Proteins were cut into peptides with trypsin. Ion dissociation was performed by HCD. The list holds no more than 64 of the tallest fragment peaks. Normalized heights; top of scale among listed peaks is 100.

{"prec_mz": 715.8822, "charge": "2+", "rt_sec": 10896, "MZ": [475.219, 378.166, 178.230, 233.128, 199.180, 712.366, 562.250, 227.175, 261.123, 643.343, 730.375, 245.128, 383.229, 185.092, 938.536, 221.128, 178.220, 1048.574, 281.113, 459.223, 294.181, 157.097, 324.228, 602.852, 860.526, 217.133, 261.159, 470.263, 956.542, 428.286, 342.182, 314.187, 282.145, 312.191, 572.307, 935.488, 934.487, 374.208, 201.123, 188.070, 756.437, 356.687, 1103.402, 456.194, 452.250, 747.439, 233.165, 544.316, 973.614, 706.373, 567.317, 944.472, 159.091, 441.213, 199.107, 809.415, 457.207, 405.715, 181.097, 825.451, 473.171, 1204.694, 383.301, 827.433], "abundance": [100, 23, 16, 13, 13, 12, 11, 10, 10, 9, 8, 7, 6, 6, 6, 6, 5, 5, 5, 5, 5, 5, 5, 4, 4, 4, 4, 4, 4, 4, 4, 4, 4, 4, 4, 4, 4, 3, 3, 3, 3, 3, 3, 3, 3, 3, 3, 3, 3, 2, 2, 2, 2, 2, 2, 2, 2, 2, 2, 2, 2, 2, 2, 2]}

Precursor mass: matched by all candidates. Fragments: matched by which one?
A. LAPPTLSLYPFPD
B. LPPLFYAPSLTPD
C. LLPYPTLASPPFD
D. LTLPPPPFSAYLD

Option C.

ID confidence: 0.99
Peak labels: 157.097 = int. SP-CO, 181.097 = int. PT-H2O, 185.092 = int. SP, 199.107 = int. PT, 199.180 = a2, 217.133 = int. PF-CO, 227.175 = b2, 233.128 = int. PY-CO, 245.128 = int. PF, 261.123 = int. PY, 281.113 = y2, 282.145 = int. SPP, 294.181 = int. PTL-H2O, 312.191 = int. PTL, 324.228 = b3, 342.182 = int. PPF, 374.208 = int. LPY, 378.166 = y3, 383.229 = int. PTLA, 457.207 = y4-H2O, 459.223 = int. PYPT, 470.263 = int. PTLAS, 475.219 = y4, 562.250 = y5, 567.317 = int. PTLASP, 572.307 = int. PYPTL, 643.343 = int. PYPTLA, 938.536 = b9-H2O, 944.472 = y9, 956.542 = b9